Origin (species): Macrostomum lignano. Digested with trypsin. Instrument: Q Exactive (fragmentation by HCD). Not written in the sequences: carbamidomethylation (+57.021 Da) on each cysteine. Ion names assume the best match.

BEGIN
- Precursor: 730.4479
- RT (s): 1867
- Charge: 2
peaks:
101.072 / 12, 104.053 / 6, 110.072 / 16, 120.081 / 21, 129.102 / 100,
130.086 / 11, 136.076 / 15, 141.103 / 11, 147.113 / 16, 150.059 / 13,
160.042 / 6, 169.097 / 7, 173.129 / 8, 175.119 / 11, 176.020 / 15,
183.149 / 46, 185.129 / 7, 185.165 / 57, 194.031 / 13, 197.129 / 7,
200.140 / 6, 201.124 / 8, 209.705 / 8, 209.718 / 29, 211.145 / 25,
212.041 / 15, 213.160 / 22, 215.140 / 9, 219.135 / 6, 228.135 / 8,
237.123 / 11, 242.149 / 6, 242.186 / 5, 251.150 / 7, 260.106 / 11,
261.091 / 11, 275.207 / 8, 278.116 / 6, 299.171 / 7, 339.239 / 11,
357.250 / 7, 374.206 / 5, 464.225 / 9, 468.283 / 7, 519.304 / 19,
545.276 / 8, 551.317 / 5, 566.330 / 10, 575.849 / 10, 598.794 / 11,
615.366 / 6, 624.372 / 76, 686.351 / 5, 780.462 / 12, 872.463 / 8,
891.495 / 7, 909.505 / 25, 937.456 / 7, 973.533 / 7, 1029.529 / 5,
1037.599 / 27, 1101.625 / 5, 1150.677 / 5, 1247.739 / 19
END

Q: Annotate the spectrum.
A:
* 147.11 = y1
* 275.21 = y2
* 566.33 = y5
* 780.46 = y7
* 909.51 = y8
* 1037.60 = y9
* 519.30 = y9(2+)
* 1150.68 = y10
* 575.85 = y10(2+)
* 1247.74 = y11
* 624.37 = y11(2+)
* 213.16 = b2
* 129.10 = y1-18
* 130.09 = y1-17
* 891.50 = y8-18
* 615.37 = y11-18(2+)
* 185.17 = a2
* 339.24 = internal PLK
* 468.28 = internal PLKE
* 120.08 = imm. F

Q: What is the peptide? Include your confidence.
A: LVPLKETISGFKK, very high, 99%

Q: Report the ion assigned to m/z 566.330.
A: At m/z 566.330: y5, corresponding to the last 5 residues (SGFKK), charge 1+.